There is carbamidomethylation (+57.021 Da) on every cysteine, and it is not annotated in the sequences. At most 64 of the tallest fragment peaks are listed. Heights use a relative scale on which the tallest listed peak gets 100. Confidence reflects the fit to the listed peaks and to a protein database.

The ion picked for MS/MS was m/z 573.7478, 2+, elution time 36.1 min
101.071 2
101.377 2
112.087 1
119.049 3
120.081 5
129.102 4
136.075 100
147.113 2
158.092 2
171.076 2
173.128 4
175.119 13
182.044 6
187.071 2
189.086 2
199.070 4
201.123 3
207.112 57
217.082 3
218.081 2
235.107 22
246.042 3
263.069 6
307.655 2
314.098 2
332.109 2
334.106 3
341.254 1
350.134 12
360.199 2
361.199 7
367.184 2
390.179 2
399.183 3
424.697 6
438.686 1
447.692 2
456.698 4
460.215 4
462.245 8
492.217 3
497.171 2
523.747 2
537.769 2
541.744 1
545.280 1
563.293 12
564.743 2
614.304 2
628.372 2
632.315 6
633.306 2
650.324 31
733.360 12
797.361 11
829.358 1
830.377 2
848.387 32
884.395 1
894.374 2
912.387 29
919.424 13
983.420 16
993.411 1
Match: YADM(+15.99)STTWR 99%
Mods: oxidation on M4
Calculated monoisotopic mass: 1145.4812 Da
Error: -0.1 ppm
Cleavages seen: 8 of 8
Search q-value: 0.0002
Source protein: NADP-dependent oxidoreductase domain-containing protein (AXG93_2789s1170, A0A176W814)
Organism: Marchantia polymorpha
Neutral mass: 1145.481 Da
Order not shown by the fragments: none
Identified fragments: 112.087 is R-NH3 immonium | 136.075 is Y immonium | 158.092 is y1-NH3 | 171.076 is int(ST-H2O) | 175.119 is y1 | 187.071 is int(AD) | 189.086 is int(ST) | 207.112 is a2 | 235.107 is b2 | 263.069 is int(DM(+15.99)) | 334.106 is int(ADM(+15.99)) | 350.134 is b3 | 361.199 is y2 | 367.184 is y6-CH4SO^2+ | 390.179 is y6-H2O^2+ | 399.183 is y6^2+ | 424.697 is y7-CH4SO^2+ | 447.692 is y7-H2O^2+ | 456.698 is y7^2+ | 460.215 is y8-CH4SO^2+ | 462.245 is y3 | 492.217 is y8^2+ | 497.171 is b4 | 545.280 is y4-H2O | 563.293 is y4 | 564.743 is precursor-H2O^2+ | 632.315 is y5-H2O | 650.324 is y5 | 733.360 is y6-CH4SO | 797.361 is y6 | 848.387 is y7-CH4SO | 894.374 is y7-H2O | 912.387 is y7 | 919.424 is y8-CH4SO | 983.420 is y8

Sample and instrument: Source species: Marchantia polymorpha. The sample: run type: fraction series; material: thallus with rhizoids; pooled conditions: Tak-1, Tak-2, Mpfer-1, Mpmri-1; extract: strong cation exchange fractionation; fraction: SCX fraction 6. The proteins were cleaved with trypsin. Spectra were recorded on Q Exactive Plus using HCD fragmentation.